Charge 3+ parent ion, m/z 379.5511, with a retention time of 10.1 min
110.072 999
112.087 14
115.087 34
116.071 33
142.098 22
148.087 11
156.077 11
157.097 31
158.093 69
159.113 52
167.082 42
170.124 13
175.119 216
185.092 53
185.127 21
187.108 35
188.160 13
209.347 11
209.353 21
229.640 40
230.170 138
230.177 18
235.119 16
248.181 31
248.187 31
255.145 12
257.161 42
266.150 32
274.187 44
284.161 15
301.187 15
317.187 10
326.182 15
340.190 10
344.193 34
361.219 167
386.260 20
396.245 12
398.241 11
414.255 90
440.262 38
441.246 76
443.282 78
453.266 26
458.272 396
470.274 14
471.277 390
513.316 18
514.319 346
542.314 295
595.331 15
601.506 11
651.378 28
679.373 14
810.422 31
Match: (+229.16)-PSGAHPSVR
Probability: 99%
Mods: a TMT 6/10/11-plex tag on the N-terminus
Elemental formula: C46[13C]4H82N15[15N]O14
Share of listed intensity explained: 91%
Bonds covered: 8 of 8
Organism: Homo sapiens
Cleavage: one end was not made by the enzyme
Residues whose order the peaks leave open: none
Explained peaks: 110.072 is imm. H; 458.272 is y4; 471.277 is b3; 514.319 is a4; 542.314 is b4; 175.119 is y1; 361.219 is y3; 230.170 is whole tag; 414.255 is b2; 443.282 is a3; 441.246 is y4-NH3; 158.093 is y1-NH3; 185.092 is int PS; 159.113 is int SV-CO; 274.187 is y2; 167.082 is int PS-H2O; 257.161 is y2-NH3; 229.640 is y4++; 440.262 is y4-H2O; 187.108 is int SV; 344.193 is y3-NH3; 266.150 is int PSV-H2O; 810.422 is y8; 157.097 is int PS-CO; 651.378 is a5; 453.266 is b3-H2O; 386.260 is a2; 235.119 is int HP; 284.161 is int PSV; 595.331 is y5; 112.087 is imm. R-NH3; 679.373 is b5; 396.245 is b2-H2O; 340.190 is b5++

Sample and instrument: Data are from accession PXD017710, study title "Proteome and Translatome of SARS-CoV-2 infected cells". Sample species: Homo sapiens. Sample conditions: run type: fraction series; material: cells; fraction: 8. Peptides were generated by digestion with trypsin. Instrument: Q Exactive HF; fragmentation: HCD.